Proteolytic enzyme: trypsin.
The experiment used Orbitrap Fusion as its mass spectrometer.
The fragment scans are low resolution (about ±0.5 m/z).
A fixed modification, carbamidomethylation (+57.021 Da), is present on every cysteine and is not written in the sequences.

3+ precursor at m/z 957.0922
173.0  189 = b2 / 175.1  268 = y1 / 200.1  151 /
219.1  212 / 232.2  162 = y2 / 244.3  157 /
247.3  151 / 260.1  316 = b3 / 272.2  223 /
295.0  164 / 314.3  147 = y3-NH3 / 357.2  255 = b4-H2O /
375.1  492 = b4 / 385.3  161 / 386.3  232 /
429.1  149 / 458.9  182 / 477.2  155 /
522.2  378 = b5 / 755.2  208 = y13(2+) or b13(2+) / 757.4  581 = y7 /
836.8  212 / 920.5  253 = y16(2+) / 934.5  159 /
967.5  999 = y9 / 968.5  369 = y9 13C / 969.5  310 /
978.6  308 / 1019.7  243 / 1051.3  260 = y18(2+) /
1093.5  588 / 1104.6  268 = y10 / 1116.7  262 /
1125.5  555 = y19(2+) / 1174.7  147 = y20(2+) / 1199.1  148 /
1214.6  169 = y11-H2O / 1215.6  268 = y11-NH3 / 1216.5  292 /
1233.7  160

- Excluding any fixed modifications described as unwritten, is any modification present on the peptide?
  Yes, report oxidation on M8.

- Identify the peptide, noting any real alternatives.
  DGSDFVFM[Oxidation]DSEDFEQHPLPESLVGR
Estimated probability: 0.99

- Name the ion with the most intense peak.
  The peak at m/z 967.5 comes from y9, that is, the last 9 residues (PLPESLVGR), charge 1+.

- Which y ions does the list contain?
  y1, y2, y7, y9, y10, y16, y18, y19 and y20.